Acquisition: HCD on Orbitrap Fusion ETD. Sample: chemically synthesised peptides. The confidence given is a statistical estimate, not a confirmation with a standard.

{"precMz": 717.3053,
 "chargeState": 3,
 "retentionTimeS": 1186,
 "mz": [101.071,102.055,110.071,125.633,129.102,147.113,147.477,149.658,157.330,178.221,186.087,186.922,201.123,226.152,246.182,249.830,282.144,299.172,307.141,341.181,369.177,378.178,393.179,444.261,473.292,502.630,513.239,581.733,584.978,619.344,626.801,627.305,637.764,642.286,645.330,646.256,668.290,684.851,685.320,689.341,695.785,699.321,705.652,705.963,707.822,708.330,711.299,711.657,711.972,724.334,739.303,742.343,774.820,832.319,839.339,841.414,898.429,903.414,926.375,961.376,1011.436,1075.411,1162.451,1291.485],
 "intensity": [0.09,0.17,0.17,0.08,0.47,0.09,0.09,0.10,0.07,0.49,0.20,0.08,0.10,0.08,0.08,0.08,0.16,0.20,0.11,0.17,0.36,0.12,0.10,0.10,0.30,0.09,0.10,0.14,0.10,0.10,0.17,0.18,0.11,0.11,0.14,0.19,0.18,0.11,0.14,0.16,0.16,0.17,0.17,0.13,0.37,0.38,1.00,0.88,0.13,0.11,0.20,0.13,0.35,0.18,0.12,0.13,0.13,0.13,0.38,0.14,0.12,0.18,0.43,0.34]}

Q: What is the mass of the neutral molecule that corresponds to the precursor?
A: Evaluating 3 × (m/z − 1.00728) gives 2148.894 Da.

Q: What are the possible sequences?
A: QGLSSEASVESNEDSDHAC(cam)K - 99%

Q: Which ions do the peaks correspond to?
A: [(101.071, "a1+"), (102.055, "imm(E)"), (110.071, "imm(H)"), (129.102, "y1-H2O+"), (147.113, "y1+"), (186.087, "b2+"), (201.123, "int. LS"), (282.144, "b3-NH3+"), (299.172, "b3+"), (307.141, "y2+"), (369.177, "b4-NH3+"), (378.178, "y3+"), (581.733, "y10++"), (646.256, "y11++"), (695.785, "y12++"), (711.299, "p-H2O+++"), (739.303, "y13++"), (742.343, "b8-H2O+"), (774.820, "y14++"), (832.319, "y7+"), (839.339, "y15++"), (841.414, "b9-H2O+"), (926.375, "y17++"), (961.376, "y8+"), (1011.436, "y19++"), (1075.411, "y9+"), (1162.451, "y10+"), (1291.485, "y11+")]

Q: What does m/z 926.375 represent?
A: m/z 926.375 is labelled y17++, which refers to the last 17 residues (SSEASVESNEDSDHACK), charge 2+.

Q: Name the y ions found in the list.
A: y1, y2, y3, y7, y8, y9, y10, y11, y12, y13, y14, y15, y17 and y19.

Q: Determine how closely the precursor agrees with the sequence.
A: The deviation from the calculated m/z of 717.3028 is +3.5 ppm.